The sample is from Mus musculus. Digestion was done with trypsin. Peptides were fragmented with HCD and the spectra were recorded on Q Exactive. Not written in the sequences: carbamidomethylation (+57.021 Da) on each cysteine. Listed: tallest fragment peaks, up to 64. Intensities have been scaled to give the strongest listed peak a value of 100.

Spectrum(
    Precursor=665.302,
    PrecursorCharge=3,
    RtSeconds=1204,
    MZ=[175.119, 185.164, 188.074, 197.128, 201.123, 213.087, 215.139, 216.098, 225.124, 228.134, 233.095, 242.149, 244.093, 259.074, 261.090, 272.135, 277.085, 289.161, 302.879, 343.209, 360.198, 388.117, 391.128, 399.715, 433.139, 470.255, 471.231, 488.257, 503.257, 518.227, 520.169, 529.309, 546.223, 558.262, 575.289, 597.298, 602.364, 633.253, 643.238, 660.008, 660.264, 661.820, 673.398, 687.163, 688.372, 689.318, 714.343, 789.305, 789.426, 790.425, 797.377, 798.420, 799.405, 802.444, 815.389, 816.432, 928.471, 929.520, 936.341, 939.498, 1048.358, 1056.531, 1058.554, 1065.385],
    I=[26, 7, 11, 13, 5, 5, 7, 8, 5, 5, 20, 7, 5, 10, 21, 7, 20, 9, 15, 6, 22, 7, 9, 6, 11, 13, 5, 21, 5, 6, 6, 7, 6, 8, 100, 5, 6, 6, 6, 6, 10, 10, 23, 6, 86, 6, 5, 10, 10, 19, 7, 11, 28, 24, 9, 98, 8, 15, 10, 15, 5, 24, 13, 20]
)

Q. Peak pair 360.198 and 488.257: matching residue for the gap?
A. The distance between the peaks is 128.059, which fits the residue mass of glutamine (Q), 128.059.

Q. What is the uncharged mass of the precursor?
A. 1992.884 Da = 3 × (m/z − 1.00728).

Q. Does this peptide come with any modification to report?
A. Affirmative: oxidation on M8.

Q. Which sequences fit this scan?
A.
  MEGDLNEM(+15.99)EIQLSQANR, probability 99%

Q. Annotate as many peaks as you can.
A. 175.119 y1, 201.123 int. LS, 216.098 int. SQ, 228.134 int. LN, 233.095 a2, 242.149 int. IQ, 244.093 int. NE, 259.074 int. EM(+15.99)-H2O, 261.090 b2, 272.135 y2-NH3, 277.085 int. EM(+15.99), 289.161 y2, 360.198 y3, 391.128 int. NEM(+15.99), 399.715 y7-H2O²⁺, 433.139 b4, 471.231 y4-NH3, 488.257 y4, 518.227 a5, 520.169 int. NEM(+15.99)E, 546.223 b5, 558.262 y5-NH3, 575.289 y5, 643.238 b6-NH3, 660.264 b6, 688.372 y6, 789.305 b7, 798.420 y7-H2O, 799.405 y7-NH3, 816.432 y7, 929.520 y8, 936.341 b8, 1048.358 b9-NH3, 1058.554 y9, 1065.385 b9

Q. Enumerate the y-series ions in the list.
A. y1, y2, y3, y4, y5, y6, y7, y8 and y9.